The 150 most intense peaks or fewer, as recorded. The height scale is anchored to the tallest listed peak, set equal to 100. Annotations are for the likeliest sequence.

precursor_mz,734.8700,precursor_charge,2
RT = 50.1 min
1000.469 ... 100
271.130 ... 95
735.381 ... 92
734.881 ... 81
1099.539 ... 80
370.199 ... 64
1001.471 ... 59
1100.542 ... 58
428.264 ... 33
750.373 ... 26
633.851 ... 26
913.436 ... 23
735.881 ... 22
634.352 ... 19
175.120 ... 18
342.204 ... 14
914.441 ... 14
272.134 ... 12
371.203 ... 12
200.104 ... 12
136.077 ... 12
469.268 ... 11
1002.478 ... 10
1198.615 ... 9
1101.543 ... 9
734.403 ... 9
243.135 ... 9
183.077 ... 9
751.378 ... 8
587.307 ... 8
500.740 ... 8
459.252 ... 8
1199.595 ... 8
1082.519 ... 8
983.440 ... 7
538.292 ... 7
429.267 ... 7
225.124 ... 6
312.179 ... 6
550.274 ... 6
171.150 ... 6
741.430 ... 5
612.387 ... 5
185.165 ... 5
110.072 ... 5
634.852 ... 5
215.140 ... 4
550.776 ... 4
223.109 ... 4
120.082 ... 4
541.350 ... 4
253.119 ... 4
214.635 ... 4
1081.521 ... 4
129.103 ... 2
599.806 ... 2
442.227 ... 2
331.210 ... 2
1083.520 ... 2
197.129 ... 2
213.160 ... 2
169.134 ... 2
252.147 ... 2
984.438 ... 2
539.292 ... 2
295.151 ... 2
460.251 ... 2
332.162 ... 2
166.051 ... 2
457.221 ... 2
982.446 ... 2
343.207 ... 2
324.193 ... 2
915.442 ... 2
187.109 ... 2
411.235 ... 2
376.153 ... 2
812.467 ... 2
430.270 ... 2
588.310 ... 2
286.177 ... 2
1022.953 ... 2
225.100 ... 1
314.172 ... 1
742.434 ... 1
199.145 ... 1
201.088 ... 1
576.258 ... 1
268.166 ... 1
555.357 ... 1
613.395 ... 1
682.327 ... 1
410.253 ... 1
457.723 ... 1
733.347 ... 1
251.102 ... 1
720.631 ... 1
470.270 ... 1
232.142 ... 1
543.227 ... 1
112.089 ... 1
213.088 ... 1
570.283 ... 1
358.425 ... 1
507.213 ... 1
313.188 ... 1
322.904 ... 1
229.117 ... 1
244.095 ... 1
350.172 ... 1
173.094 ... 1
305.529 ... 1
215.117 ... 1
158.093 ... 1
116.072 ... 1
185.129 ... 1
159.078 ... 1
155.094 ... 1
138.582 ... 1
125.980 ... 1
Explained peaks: 110.072 [immonium H], 112.089 [immonium R-NH3], 120.082 [immonium F], 136.077 [immonium Y], 158.093 [y1-NH3+], 171.150 [internal VV-CO], 175.120 [y1+], 185.165 [internal LV-CO], 187.109 [internal VS], 199.145 [internal VV], 213.160 [internal LV], 223.109 [internal SY-CO], 243.135 [a2+], 251.102 [internal SY], 253.119 [b2-H2O+], 268.166 [internal VVS-H2O], 271.130 [b2+], 272.134 [b2+ 13C], 286.177 [internal VVS], 295.151 [y2-NH3+], 312.179 [y2+], 332.162 [internal VSY-H2O], 342.204 [a3+], 343.207 [a3+ 13C], 350.172 [internal VSY], 370.199 [b3+], 371.203 [b3+ 13C], 442.227 [y3-NH3+], 457.221 [y6++], 457.723 [y6++ 13C], 459.252 [y3+], 460.251 [y3+ 13C], 469.268 [b4+], 470.270 [b4+ 13C], 500.740 [y7++], 538.292 [b5-H2O+], 539.292 [b5-H2O+ 13C], 550.274 [y8++], 550.776 [y8++ 13C], 570.283 [y4-NH3+], 576.258 [internal YQFH], 587.307 [y4+], 588.310 [y4+ 13C], 599.806 [y9++], 750.373 [y5+], 751.378 [y5+ 13C], 913.436 [y6+], 914.441 [y6+ 13C], 915.442 [y6+ 13C2], 983.440 [y7-NH3+], 984.438 [y7-NH3+ 13C], 1000.469 [y7+], 1001.471 [y7+ 13C], 1002.478 [y7+ 13C2], 1081.521 [y8-H2O+], 1082.519 [y8-NH3+], 1083.520 [y8-NH3+ 13C], 1099.539 [y8+], 1100.542 [y8+ 13C], 1101.543 [y8+ 13C2], 1198.615 [y9+]
Proposed peptide: (+42.01)-DLVVSYYQFHR
Conf.: 99%
Mods: acetylation on the N-terminus
Chemical formula: C69H97N17O19
Precursor mass error: +7.3 ppm
Explained intensity: 66%
Bonds covered: 9 of 10
From protein: Sulfotransferase 4A1 (SULT4A1, Q9BR01)
Position in protein: 137-147
Protein's organism: Homo sapiens
Precursor neutral mass: 1467.725 Da

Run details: Taxon: Homo sapiens. The proteins were cleaved with trypsin. The method of fragmentation was HCD.